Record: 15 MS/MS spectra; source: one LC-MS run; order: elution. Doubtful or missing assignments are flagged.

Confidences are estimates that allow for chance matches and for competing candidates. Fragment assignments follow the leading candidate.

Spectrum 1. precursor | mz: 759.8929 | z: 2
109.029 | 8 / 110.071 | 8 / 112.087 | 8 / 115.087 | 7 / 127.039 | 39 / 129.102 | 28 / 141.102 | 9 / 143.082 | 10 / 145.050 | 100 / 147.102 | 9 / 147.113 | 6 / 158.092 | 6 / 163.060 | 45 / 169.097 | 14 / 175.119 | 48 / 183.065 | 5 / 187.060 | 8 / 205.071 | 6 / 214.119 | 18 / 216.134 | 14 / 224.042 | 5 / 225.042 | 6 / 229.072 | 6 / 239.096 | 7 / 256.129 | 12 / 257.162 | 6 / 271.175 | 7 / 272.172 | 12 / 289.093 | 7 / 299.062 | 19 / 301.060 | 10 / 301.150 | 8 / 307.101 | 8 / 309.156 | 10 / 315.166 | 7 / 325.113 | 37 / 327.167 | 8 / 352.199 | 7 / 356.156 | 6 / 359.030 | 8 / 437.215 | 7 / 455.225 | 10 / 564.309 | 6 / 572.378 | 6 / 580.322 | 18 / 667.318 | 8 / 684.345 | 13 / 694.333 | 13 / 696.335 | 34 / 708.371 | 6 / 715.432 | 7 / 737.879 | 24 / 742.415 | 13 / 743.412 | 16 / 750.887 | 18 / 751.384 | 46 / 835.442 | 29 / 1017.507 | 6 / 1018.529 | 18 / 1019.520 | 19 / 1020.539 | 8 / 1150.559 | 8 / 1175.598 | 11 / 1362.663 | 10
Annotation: 175.119 y1 +R, 272.172 y2 +P, 580.322 y6, 835.442 y9 +PGT, 169.097 b2 +PA, 256.129 b3 +S, 327.167 b4 +A, 684.345 b8, 1150.559 b14, 158.092 y1-NH3, 352.199 y3-NH3, 1175.598 y13-NH3, 309.156 b4-H2O, 667.318 b8-NH3, 141.102 a2, 750.887 precursor-H2O²⁺, 751.384 precursor-NH3²⁺, 112.087 imm(R-NH3)
Candidates: {"PASAGGSRPGTPGGPPR": "99%"}
Cleavages seen: 8 of 16 | Protein match: Fibrocystin-L (CHLRE_07g340450v5, A0A2K3DKH4) | Protein positions: 4539-4555 | Measured neutral mass: 1517.771 Da

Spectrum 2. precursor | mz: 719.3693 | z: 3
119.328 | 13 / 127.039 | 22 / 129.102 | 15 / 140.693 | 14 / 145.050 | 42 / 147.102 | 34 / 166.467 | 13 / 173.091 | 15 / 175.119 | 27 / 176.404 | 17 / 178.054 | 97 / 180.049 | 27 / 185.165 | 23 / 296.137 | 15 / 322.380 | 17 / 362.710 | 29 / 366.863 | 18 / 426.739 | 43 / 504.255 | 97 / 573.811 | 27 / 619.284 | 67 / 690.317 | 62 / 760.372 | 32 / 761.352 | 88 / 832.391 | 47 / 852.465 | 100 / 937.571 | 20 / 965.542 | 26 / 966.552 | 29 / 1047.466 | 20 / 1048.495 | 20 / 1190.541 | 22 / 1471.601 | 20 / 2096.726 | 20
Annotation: 175.119 y1 +R, 504.255 y6, 619.284 y7 +N(deam), 690.317 y8 +A, 761.352 y9 +A, 832.391 y10 +A, 1047.466 y13 +GSA, 362.710 b7²⁺, 852.465 b9 +AG, 426.739 b9²⁺, 965.542 b10 +I, 173.091 internal TA, 966.552 b10 iso1
Candidates: {"QRPVTAAAGIGSGSAAAAN(deam)GGASGR": "90%"}
Cleavages seen: 10 of 24 | Protein match: Uncharacterized protein (CHLRE_01g022750v5, A0A2K3E663) | Protein positions: 2129-2153 | Measured neutral mass: 2155.086 Da

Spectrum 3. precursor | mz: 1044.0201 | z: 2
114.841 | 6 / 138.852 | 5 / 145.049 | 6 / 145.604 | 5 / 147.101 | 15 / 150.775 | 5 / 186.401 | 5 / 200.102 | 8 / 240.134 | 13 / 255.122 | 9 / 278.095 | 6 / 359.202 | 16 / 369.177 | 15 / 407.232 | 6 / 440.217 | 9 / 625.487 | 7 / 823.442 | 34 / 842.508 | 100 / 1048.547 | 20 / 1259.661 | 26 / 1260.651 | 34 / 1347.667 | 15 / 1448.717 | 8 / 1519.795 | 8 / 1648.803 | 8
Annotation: 359.202 y3 +PSR, 823.442 y8, 1048.547 y11 +PGA, 1260.651 y13 +PN(deam), 1347.667 y14 +S, 1448.717 y15 +T, 1648.803 y17 +EA, 200.102 b2 +AQ, 240.134 internal PAA, 369.177 internal PAAE, 440.217 internal PAAEA
Candidates: {"AQPAAEATSPN(deam)PGAPPAAQPSR": "85%", "other": "15%"}
Cleavages seen: 8 of 21 | Protein match: EF-hand domain-containing protein (CHLRE_16g650750v5, A0A2K3CSU1) | Protein positions: 26-47 | Measured neutral mass: 2086.026 Da

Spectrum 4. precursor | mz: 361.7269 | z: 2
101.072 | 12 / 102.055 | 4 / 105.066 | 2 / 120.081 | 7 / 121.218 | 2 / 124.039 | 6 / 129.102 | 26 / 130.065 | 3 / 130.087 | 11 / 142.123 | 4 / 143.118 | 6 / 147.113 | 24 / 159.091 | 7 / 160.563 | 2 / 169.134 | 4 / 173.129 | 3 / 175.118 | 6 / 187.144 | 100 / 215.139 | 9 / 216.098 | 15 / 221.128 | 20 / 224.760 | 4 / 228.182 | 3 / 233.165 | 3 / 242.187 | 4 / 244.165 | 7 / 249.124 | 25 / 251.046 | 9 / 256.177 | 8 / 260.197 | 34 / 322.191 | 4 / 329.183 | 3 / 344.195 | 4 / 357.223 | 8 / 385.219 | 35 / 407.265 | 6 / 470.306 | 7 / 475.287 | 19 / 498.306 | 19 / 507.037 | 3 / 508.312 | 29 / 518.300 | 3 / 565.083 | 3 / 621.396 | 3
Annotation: nothing assigned
Candidates: not identified
Measured neutral mass: 721.439 Da

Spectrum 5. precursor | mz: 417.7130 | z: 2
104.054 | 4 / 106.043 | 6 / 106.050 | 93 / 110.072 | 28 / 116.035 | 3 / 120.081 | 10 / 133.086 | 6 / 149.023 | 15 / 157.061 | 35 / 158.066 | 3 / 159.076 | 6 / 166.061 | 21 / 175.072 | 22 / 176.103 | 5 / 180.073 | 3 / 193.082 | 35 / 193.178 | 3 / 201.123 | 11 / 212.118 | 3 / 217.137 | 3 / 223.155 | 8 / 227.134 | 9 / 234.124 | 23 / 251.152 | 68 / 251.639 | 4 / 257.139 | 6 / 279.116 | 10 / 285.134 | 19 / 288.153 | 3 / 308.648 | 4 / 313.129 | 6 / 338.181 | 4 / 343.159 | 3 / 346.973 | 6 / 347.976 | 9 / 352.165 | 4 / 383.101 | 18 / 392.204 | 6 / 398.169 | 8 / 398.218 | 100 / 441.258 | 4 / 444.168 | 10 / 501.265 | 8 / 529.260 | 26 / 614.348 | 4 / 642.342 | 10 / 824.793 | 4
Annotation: 106.050 y1 +S, 193.082 y2 +S, 251.152 b2 +IH, 398.218 b3 +F, 529.260 b4 +M, 642.342 b5 +L, 175.072 y2-H2O, 288.153 y3-H2O, 352.165 y6-H2O²⁺, 223.155 a2, 501.265 a4, 614.348 a5, 201.123 internal LS, 257.139 internal HF-CO, 279.116 internal FM, 285.134 internal HF, 392.204 internal FML, 104.054 imm(M), 110.072 imm(H), 120.081 imm(F)
Candidates: {"IHFMLSS": "95%"}
Cleavages seen: 5 of 6 | Measured neutral mass: 833.411 Da | Cleavage: one end was not made by the enzyme

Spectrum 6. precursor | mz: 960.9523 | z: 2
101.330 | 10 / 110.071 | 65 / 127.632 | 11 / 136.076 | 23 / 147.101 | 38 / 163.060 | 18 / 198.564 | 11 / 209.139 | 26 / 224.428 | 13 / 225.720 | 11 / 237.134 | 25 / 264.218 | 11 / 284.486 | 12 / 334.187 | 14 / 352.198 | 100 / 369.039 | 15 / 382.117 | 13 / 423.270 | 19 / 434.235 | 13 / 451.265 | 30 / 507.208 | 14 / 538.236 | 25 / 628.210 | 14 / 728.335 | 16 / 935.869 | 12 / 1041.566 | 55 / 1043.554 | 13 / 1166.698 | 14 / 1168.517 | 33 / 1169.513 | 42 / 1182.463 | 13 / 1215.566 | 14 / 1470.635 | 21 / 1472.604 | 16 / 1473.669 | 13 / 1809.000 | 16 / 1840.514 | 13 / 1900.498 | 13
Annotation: 728.335 y6, 1169.513 y11, 1470.635 y13 +WD, 352.198 b3 +TLH, 451.265 b4 +V, 334.187 b3-H2O, 423.270 a4, 538.236 internal HVWD, 110.071 imm(H), 136.076 imm(Y)
Candidates: {"TLHVWDPASGEYMAN(deam)TK": "65%", "other": "35%"}
Measured neutral mass: 1919.890 Da

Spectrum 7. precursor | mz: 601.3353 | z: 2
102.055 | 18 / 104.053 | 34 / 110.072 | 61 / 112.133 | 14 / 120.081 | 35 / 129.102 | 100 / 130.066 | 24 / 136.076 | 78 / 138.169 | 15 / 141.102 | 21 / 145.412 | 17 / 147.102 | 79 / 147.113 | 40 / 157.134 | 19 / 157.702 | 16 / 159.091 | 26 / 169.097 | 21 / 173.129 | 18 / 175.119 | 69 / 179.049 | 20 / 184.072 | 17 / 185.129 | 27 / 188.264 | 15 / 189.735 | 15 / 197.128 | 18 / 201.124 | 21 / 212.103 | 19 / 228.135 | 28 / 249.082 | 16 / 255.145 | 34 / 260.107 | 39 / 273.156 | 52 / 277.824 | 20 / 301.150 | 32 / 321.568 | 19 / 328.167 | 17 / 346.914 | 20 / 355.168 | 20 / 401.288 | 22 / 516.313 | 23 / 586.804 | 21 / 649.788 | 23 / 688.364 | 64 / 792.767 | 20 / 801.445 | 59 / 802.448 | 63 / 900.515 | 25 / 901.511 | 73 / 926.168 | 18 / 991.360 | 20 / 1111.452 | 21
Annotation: 175.119 y1 +R, 401.288 y3 +LL, 516.313 y4 +D, 688.364 y6 +GD, 801.445 y7 +L, 900.515 y8 +V, 301.150 b4, 184.072 b3-H2O, 273.156 a4, 802.448 y7 iso1, 901.511 y8 iso1
Candidates: {"GSGVVLGDDLLR isolated at M+1": "99%"}
Cleavages seen: 6 of 11 | Protein match: Cyclic nucleotide-binding domain-containing protein (CHLRE_02g093850v5, A0A2K3E1G8) | Protein positions: 543-554 | Measured neutral mass: 1200.656 Da (M+1 peak)

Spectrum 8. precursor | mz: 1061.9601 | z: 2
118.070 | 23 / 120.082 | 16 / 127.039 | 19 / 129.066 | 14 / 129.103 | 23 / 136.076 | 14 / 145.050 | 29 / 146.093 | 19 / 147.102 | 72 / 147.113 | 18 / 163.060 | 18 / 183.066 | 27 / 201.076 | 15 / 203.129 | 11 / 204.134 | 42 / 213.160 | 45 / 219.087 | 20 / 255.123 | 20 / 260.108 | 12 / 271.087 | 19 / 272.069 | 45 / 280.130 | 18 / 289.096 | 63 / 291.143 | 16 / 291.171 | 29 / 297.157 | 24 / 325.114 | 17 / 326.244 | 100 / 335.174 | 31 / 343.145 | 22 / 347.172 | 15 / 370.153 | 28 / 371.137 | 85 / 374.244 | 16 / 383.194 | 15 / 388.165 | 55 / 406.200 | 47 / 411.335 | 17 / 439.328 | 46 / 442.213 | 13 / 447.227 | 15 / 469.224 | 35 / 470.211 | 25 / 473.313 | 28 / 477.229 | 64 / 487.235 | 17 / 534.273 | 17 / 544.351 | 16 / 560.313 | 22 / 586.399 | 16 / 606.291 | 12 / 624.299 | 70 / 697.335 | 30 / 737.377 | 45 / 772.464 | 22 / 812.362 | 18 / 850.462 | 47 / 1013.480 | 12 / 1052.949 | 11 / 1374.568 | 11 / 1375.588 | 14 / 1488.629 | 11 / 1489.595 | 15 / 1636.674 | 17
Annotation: 147.113 y1 +K, 204.134 y2 +G, 335.174 y3 +M, 534.273 y5 +QA, 697.335 y6 +Y, 812.362 y7 +D, 1374.568 y12, 1488.629 y13 +N, 289.096 b2 +QC(cam), 388.165 b3 +V, 487.235 b4 +V, 129.103 y1-H2O, 271.087 b2-H2O, 272.069 b2-NH3, 370.153 b3-H2O, 371.137 b3-NH3, 469.224 b4-H2O, 470.211 b4-NH3, 1052.949 precursor-NH3²⁺, 260.108 internal AMG, 120.082 imm(F), 136.076 imm(Y)
Candidates: {"QC(cam)VVFNC(cam)SDSLDYQAMGK isolated at M+1": "70%", "QC(cam)VVFN(deam)C(cam)SDSLDYQAMGK": "25%"}
Measured neutral mass: 2121.906 Da (M+1 peak)

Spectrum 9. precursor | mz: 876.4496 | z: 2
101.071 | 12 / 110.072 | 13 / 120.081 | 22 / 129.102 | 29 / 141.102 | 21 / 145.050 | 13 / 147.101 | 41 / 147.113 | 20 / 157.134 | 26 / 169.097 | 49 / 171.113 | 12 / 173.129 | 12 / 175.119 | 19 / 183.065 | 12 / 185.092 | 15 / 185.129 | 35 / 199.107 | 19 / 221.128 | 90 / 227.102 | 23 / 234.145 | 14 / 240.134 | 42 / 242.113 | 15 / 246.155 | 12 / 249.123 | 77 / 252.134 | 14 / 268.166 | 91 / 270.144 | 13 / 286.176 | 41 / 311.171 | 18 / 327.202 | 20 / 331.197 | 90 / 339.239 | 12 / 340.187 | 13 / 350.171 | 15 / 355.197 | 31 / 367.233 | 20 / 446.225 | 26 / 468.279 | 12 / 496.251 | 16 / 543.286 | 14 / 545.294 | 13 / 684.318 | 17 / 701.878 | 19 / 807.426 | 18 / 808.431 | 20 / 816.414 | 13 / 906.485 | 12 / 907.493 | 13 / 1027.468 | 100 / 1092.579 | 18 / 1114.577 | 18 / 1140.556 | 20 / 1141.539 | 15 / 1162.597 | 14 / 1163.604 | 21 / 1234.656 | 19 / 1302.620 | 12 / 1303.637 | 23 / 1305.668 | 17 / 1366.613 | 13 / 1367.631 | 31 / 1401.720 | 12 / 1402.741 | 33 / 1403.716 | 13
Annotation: 147.113 y1 +K, 234.145 y2 +S, 331.197 y3 +P, 446.225 y4 +D, 545.294 y5 +V, 807.426 y7 +YV, 906.485 y8 +V, 1163.604 y11 +AN(deam)A, 1305.668 y13 +AA, 249.123 b2 +TF, 350.171 b3 +T, 129.102 y1-H2O, 221.128 a2, 240.134 internal PAA, 252.134 internal TPA-H2O, 270.144 internal TPA, 311.171 internal PAAA, 120.081 imm(F), 907.493 y8 iso1
Candidates: {"TFTPAAAN(deam)AVYVVDPSK": "90%"}
Cleavages seen: 11 of 16 | Measured neutral mass: 1750.885 Da

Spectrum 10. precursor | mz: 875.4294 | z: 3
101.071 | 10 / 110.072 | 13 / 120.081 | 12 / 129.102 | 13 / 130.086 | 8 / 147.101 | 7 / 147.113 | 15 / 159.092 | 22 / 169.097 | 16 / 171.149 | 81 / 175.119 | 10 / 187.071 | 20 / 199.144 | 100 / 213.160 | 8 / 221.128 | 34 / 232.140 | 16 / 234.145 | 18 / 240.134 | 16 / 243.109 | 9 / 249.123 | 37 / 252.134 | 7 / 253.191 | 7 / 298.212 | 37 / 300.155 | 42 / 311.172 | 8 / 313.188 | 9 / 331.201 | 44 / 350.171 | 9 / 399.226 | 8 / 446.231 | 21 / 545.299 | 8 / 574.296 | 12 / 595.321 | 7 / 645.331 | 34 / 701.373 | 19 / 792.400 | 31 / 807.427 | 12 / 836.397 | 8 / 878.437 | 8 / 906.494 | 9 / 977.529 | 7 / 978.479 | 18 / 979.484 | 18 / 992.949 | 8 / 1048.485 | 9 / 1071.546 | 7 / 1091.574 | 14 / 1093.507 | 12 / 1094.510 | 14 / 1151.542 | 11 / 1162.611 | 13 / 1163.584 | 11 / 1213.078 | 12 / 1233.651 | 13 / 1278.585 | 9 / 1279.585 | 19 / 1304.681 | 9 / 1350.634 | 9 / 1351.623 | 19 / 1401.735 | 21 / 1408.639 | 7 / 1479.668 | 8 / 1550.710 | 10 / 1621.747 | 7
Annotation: 175.119 y1 +R, 232.140 y2 +G, 446.231 y4 +DV, 574.296 y5 +Q, 645.331 y6 +A, 792.400 y7 +F, 978.479 y8 +W, 1093.507 y9 +D, 1279.585 y11 +GQ(deam), 1408.639 y12 +E, 1479.668 y13 +A, 1550.710 y14 +A, 1621.747 y15 +A, 992.949 y18²⁺ +PEH, 1213.078 y22²⁺, 199.144 b2 +VV, 298.212 b3 +V, 1401.735 b14, 701.373 b14²⁺, 171.149 a2, 187.071 internal EG, 243.109 internal NQ, 313.188 internal VVN, 101.071 imm(Q), 110.072 imm(H), 120.081 imm(F), 159.092 imm(W), 979.484 y8 iso1, 1094.510 y9 iso1
Candidates: {"VVVVNQPEHAAAEGQ(deam)DWFAQDVGR isolated at M+1": "75%", "VVVVNQPEHAAAEGQDWFAQDVGR isolated at M+2": "10%", "other": "15%"}
Protein match: Dynein axonemal heavy chain 7 (CHLRE_05g244250v5, A0A2K3DSC5) | Protein positions: 438-461 | Measured neutral mass: 2623.266 Da (M+1 peak)

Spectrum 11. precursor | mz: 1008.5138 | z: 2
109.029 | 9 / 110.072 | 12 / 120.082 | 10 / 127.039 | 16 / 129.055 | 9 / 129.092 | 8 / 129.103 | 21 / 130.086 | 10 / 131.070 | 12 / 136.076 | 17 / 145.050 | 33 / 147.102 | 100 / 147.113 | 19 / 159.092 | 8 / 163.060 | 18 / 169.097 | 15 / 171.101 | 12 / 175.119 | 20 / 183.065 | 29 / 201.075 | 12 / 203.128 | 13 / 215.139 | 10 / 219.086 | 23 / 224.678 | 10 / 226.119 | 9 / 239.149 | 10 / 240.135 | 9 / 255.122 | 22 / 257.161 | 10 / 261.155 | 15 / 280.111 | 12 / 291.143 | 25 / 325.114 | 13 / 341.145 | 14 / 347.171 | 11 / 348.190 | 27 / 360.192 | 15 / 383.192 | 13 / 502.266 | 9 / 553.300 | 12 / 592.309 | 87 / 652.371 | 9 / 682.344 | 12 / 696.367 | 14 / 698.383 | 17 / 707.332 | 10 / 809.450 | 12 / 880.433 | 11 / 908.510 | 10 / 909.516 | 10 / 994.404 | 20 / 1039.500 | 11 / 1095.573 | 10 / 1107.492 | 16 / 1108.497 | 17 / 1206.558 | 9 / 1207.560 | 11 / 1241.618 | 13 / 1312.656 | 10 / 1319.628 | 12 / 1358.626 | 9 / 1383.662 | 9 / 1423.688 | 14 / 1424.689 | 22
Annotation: 147.113 y1 +K, 261.155 y3 +GG, 348.190 y4 +S, 592.309 y6 +PF, 707.332 y7 +D, 994.404 y10 +GDD, 1107.492 y11 +L, 1206.558 y12 +V, 1319.628 y13 +L, 257.161 b3 +KGA, 696.367 b8, 809.450 b9 +L, 908.510 b10 +V, 1423.688 b15, 129.103 y1-H2O, 130.086 y1-NH3, 169.097 b2-NH3, 239.149 b3-H2O, 240.135 b3-NH3, 226.119 internal GAP, 341.145 internal PGGE, 553.300 internal PGGEVL, 120.082 imm(F), 909.516 b10 iso1, 1108.497 y11 iso1, 1207.560 y12 iso1, 1424.689 b15 iso1
Candidates: {"KGAPGGEVLVLGDDDPFSGGK isolated at M+1": "99%"}
Cleavages seen: 10 of 20 | Protein match: Uncharacterized protein (CHLRE_05g241900v5, A0A2K3DSJ4) | Protein positions: 278-298 | Measured neutral mass: 2015.013 Da (M+1 peak)

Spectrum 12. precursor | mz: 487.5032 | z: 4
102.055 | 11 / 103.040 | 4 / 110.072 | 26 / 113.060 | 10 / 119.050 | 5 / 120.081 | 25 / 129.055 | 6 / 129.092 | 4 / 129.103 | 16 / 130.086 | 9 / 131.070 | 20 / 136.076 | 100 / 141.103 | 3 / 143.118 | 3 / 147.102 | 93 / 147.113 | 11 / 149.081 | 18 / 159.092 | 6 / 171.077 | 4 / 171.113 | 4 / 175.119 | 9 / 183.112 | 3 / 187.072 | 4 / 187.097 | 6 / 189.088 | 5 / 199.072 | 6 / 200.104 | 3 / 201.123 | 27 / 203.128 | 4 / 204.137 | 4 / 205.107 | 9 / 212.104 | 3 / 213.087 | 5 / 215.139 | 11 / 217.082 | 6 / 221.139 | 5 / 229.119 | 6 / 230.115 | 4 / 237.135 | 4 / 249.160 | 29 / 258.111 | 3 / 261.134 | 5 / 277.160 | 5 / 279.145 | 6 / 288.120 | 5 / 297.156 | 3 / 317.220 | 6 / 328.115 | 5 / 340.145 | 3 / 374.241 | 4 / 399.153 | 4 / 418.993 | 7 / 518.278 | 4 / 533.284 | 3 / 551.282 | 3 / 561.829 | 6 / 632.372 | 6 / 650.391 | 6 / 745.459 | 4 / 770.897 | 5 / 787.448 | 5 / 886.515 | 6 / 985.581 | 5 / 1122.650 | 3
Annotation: 147.113 y1 +K, 317.220 y3 +GL, 650.391 y6 +YGL, 787.448 y7 +H, 886.515 y8 +V, 985.581 y9 +V, 1122.650 y10 +H, 561.829 y10²⁺, 770.897 y14²⁺, 277.160 b2 +YL, 129.103 y1-H2O, 130.086 y1-NH3, 249.160 a2, 288.120 internal SEA, 340.145 internal AMH, 102.055 imm(E), 110.072 imm(H), 136.076 imm(Y)
Candidates: {"YLESEAMHVVHYGLGLK isolated at M+1": "99%"}
Cleavages seen: 9 of 16 | Protein match: Uncharacterized protein (CHLRE_10g438500v5, A8IIT0) | Protein positions: 47-63 | Measured neutral mass: 1945.984 Da (M+1 peak)

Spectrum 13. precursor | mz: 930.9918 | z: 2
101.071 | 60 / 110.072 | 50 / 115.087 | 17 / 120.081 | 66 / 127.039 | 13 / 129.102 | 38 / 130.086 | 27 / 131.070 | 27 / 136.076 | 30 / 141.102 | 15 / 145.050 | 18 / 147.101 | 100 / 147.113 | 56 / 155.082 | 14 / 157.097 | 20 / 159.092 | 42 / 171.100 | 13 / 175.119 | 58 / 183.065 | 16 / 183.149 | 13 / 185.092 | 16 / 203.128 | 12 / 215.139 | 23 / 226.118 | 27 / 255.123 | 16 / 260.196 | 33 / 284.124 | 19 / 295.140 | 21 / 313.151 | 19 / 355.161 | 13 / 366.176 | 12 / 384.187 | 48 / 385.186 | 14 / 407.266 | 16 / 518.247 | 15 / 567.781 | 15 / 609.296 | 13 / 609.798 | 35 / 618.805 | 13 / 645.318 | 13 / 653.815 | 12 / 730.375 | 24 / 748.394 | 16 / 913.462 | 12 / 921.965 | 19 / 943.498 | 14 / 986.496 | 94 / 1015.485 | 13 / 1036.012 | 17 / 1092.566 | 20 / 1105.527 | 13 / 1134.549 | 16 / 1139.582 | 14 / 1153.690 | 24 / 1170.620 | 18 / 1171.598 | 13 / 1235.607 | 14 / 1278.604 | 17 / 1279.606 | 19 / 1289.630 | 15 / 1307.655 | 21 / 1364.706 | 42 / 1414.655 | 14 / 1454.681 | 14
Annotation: 147.113 y1 +K, 260.196 y2 +I, 407.266 y3 +F, 185.092 b2 +SP, 313.151 b3 +Q, 384.187 b4 +A, 518.247 b11²⁺, 1134.549 b12 +V, 567.781 b12²⁺, 1235.607 b13 +T, 129.102 y1-H2O, 130.086 y1-NH3, 295.140 b3-H2O, 366.176 b4-H2O, 609.296 b13-H2O²⁺, 609.798 b13-NH3²⁺, 157.097 a2, 921.965 precursor-NH3²⁺, 101.071 imm(Q), 110.072 imm(H), 120.081 imm(F)
Candidates: {"SPQALGHSGAEVTAFFIK isolated at M+1": "99%"}
Cleavages seen: 9 of 17 | Measured neutral mass: 1859.969 Da (M+1 peak)

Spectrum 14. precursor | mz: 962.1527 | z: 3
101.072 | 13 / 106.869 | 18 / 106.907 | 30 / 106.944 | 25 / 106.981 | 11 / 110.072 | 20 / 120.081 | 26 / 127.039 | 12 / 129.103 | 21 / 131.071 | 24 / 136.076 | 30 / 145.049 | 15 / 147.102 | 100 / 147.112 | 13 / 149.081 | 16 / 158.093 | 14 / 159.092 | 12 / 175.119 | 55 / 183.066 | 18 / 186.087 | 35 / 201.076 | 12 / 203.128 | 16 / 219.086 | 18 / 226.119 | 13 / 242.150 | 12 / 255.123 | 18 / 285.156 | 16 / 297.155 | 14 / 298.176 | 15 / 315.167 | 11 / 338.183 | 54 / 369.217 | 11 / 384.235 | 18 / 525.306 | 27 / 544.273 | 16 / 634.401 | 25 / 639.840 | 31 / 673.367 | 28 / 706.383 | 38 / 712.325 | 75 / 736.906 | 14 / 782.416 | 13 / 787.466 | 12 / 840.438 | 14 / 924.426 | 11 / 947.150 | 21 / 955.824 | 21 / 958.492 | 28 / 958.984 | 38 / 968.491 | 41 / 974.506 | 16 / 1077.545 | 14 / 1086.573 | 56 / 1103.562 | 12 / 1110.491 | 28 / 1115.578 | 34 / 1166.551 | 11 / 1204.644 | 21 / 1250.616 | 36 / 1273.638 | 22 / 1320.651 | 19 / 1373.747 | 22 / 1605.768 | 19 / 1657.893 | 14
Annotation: 175.119 y1 +R, 338.183 y2 +Y, 712.325 y6, 1110.491 y9 +PWD, 958.492 y17²⁺, 1250.616 y22²⁺, 384.235 b3 +QVR, 968.491 b8, 639.840 b11²⁺ +PGR, 1086.573 b19²⁺, 1273.638 b23²⁺, 158.093 y1-NH3, 1657.893 b15-NH3, 101.072 a1, 955.824 precursor-H2O³⁺, 136.076 imm(Y), 159.092 imm(W)
Candidates: {"QVRPWTAEPGRPLVSVPWDGTSEYR isolated at M+1": "90%"}
Cleavages seen: 7 of 24 | Protein match: Uncharacterized protein (CHLRE_17g724400v5, A8J6L0) | Protein positions: 169-193 | Measured neutral mass: 2883.436 Da (M+1 peak)

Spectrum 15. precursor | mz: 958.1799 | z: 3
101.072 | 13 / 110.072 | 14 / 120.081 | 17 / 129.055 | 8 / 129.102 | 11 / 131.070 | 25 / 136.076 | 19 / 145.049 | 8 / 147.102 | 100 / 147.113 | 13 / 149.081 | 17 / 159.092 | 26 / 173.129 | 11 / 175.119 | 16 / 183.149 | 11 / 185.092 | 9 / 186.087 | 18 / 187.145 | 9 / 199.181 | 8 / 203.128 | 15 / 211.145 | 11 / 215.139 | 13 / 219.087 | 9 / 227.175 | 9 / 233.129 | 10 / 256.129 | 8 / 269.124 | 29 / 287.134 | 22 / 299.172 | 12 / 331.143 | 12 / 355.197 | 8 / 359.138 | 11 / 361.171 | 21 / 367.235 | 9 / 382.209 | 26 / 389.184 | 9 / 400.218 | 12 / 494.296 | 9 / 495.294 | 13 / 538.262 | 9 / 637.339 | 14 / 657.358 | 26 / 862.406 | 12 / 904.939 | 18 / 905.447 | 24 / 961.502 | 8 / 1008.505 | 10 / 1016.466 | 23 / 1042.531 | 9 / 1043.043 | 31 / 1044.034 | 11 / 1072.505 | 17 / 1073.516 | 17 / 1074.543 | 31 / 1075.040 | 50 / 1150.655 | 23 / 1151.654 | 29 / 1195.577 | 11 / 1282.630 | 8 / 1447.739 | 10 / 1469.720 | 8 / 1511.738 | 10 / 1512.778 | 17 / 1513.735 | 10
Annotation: 147.113 y1 +K, 1072.505 y9, 1511.738 y13, 1074.543 y19²⁺, 186.087 b2 +GQ, 287.134 b3 +T, 400.218 b4 +L, 129.102 y1-H2O, 1008.505 y9-CH4SO, 904.939 y16-NH3²⁺, 269.124 b3-H2O, 382.209 b4-H2O, 495.294 b5-H2O, 538.262 internal PPQNT, 101.072 imm(Q), 110.072 imm(H), 905.447 y16-NH3²⁺ iso1, 1073.516 y9 iso1, 1075.040 y19²⁺ iso1
Candidates: {"GQTLLPLPPQNTVPTLQPEQSM(ox)HSLK isolated at M+2": "85%", "other": "15%"}
Cleavages seen: 7 of 25 | Measured neutral mass: 2871.518 Da (M+2 peak)

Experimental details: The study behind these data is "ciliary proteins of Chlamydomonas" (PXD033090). Source organism: Chlamydomonas reinhardtii. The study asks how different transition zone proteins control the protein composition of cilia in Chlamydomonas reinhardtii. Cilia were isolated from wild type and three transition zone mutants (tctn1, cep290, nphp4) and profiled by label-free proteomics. Cilia isolated by pH shock deciliation and sucrose gradient; RIPA lysis, acetone precipitation, reduction/alkylation, trypsin digestion in SDC; nano-LC C18 (EASY-nLC1200) on Q Exactive HF-X, DDA top 20 HCD; label-free quantification. Sample details: strain: 21gr (CC-1690, mt+); genotype: wild type; material: cilia. Protein digestion was performed with trypsin. The fragmentation method was HCD.